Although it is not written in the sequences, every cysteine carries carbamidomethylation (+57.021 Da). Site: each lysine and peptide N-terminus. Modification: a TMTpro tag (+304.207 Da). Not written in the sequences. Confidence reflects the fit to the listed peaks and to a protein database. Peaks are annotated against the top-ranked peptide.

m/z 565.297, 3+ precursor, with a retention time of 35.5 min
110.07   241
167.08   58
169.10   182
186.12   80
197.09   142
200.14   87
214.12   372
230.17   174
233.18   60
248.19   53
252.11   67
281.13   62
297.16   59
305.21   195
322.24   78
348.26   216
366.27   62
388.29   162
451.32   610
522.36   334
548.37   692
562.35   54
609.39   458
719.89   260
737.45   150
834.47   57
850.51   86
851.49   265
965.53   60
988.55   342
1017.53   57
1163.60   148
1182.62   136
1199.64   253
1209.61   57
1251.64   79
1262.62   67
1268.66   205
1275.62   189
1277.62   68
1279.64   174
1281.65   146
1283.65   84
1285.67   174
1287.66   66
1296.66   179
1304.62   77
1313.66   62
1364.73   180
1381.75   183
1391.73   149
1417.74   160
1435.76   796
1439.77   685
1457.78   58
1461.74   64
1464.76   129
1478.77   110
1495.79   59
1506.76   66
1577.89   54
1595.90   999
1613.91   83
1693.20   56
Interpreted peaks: 305.21 -> tag ion, 451.32 -> y1, 562.35 -> y2-NH3, 850.51 -> y4, 965.53 -> y5, 1017.53 -> b7-H3PO4
Proposed sequence: S(ph)VASDRDQK
Confidence in the match: 45%
Other contenders: SVAS(ph)DRDQK (prob. 45%)

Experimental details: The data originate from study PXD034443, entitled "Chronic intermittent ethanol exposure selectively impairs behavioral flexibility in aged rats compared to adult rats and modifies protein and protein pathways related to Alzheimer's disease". The sample comes from Rattus norvegicus. Experimental condition: material: hippocampus; time: aged (70 weeks old at start); extract: phosphopeptide enrichment; tmt mix: ethanol gavage and water gavage rats; fraction: 5. Proteins were subjected to digestion with trypsin. These spectra were measured on Q Exactive HF.